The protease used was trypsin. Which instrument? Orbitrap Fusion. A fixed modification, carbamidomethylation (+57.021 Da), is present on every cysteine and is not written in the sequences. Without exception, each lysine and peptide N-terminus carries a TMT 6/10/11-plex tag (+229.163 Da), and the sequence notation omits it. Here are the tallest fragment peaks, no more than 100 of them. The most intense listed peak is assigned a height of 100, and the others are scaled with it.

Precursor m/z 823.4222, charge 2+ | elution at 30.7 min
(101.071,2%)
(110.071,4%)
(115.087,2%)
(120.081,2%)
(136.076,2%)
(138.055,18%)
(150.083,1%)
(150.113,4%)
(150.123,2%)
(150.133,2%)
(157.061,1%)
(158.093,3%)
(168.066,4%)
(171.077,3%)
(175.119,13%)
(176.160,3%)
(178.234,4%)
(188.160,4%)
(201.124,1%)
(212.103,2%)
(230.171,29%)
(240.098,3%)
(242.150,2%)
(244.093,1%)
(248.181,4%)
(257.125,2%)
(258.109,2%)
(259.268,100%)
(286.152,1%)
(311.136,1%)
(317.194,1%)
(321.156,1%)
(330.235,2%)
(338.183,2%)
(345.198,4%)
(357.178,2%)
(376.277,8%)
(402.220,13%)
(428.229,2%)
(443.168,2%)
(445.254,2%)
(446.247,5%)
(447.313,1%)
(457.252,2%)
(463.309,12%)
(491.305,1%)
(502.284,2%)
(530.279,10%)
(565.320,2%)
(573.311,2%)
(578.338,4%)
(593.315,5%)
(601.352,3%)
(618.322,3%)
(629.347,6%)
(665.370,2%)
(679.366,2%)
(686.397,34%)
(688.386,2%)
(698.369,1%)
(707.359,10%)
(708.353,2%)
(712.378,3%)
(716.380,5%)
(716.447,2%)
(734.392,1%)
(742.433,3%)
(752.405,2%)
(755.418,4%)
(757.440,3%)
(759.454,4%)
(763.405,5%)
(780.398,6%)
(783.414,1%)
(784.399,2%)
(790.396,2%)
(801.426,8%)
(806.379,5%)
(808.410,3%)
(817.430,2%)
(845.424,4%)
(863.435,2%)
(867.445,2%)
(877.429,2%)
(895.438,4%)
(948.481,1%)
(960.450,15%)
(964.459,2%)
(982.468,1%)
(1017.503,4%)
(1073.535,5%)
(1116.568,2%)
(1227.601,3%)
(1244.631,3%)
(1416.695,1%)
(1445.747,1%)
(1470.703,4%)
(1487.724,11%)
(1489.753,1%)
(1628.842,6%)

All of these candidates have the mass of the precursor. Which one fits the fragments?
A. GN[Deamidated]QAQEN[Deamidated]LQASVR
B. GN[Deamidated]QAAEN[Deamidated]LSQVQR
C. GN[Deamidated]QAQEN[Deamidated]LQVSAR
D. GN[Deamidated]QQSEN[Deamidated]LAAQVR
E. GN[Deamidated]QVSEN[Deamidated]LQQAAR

E, GN[Deamidated]QVSEN[Deamidated]LQQAAR. Ion types: b and y; matched: 5 for A, 5 for B, 5 for C, 5 for D and 16 for E.

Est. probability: 98%
Ion assignments: 101.071: immonium Q; 158.093: y1-NH3; 175.119: y1; 230.171: cleaved tag; 317.194: y3; 357.178: int N[Deamidated]LQ; 402.220: b2; 428.229: y4-NH3; 445.254: y4; 502.284: a3; 530.279: b3; 573.311: y5; 601.352: a4; 629.347: b4; 686.397: y6; 688.386: a5; 698.369: b5-H2O; 716.380: b5; 784.399: y7-NH3; 801.426: y7; 817.430: a6; 845.424: b6; 960.450: b7; 1017.503: y9; 1073.535: b8; 1116.568: y10; 1227.601: y11-NH3; 1244.631: y11